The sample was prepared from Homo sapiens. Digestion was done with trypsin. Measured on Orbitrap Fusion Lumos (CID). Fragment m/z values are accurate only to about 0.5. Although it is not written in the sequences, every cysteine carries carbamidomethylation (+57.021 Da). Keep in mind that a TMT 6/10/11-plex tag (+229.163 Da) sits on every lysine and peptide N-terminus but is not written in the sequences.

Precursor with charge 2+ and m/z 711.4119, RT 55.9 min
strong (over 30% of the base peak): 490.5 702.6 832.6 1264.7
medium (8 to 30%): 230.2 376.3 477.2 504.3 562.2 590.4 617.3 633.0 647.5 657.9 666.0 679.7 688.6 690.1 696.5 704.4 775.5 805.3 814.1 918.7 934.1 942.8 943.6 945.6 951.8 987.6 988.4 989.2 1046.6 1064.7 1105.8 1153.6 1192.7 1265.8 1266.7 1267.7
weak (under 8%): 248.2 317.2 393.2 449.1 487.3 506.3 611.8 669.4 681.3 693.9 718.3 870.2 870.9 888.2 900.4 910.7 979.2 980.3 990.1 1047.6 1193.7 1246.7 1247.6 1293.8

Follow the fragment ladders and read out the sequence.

The precursor has m/z 711.4119 and charge 2+, which gives a neutral mass of 1420.809 Da.

The y ions, taken from the C-terminus, build up from water plus a proton (19.018):
y1 376.3: +357.3 = K(+229.16)
y2 504.3: +128.0 = Q
y3 617.3: +113.0 = L/I
y4 704.4: +87.1 = S
y5 775.5: +71.1 = A
y6 832.6: +57.1 = G
y7 945.6: +113.0 = L/I
y8 1105.8: +160.2 = C(+57.02)
Subtract the last y ion from the whole peptide (MH+): 316.0 = S with the terminal +229.16

Series: b; read from: N-terminus; start: a proton (1.007):
b1 317.2: +316.2 = S with the terminal +229.16
b2 477.2: +160.0 = C(+57.02)
b3 590.4: +113.2 = L/I
b ion 718.3: +127.9 = a gap that may be Q, or A + G (this step gives no order)
b ion 805.3: +87.0 = S
b ion 1046.6: +241.3 = a gap that may be L/I + Q (this step gives no order)
MH+ less water exceeds the last b ion by 357.2, corresponding to K(+229.16)

This spectrum was matched to SCLGASLQK, which has a computed mass of 1420.811 Da. Telling L from I takes more than these masses.

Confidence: near certain, 99%
Labelled peaks: b1 at 317.2 | y1 at 376.3 | a2 at 449.1 | b2 at 477.2 | y2-NH3 at 487.3 | y2 at 504.3 | a3 at 562.2 | b3 at 590.4 | y3 at 617.3 | parent-H2O++ at 702.6 | y4 at 704.4 | b5 at 718.3 | y5 at 775.5 | b6 at 805.3 | y6 at 832.6 | b7-H2O at 900.4 | y7 at 945.6 | b8 at 1046.6 | b8 M+1 at 1047.6 | y8 at 1105.8